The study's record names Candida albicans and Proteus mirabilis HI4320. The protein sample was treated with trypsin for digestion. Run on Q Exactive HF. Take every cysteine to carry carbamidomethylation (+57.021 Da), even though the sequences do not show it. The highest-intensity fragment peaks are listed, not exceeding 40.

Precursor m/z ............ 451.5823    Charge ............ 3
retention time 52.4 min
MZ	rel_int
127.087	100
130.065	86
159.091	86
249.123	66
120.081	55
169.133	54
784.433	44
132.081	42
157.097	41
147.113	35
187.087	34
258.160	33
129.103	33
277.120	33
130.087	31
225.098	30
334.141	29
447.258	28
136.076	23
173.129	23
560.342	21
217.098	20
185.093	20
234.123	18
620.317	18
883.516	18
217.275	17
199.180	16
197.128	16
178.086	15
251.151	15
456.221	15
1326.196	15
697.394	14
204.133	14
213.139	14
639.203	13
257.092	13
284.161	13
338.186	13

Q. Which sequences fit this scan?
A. VWSPVSHLNSVK
Chance of being right: 99%
Runners-up: none found

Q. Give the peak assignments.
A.
ion	m/z
y1 +K	147.113
y4 +NSV	447.258
y5 +L	560.342
y6 +H	697.394
y7 +S	784.433
y1-H2O	129.103
y1-NH3	130.087
a2	258.160
int SPV	284.161
immonium W	159.091

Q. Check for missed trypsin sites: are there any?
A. No missed sites.

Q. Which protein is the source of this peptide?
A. oligopeptidase A (prlC, B4F015, Proteus mirabilis), residues 66 to 77.

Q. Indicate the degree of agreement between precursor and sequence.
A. The error is +0.2 ppm relative to the theoretical m/z of 451.5822.

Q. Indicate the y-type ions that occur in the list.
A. y1, y4, y5, y6 and y7.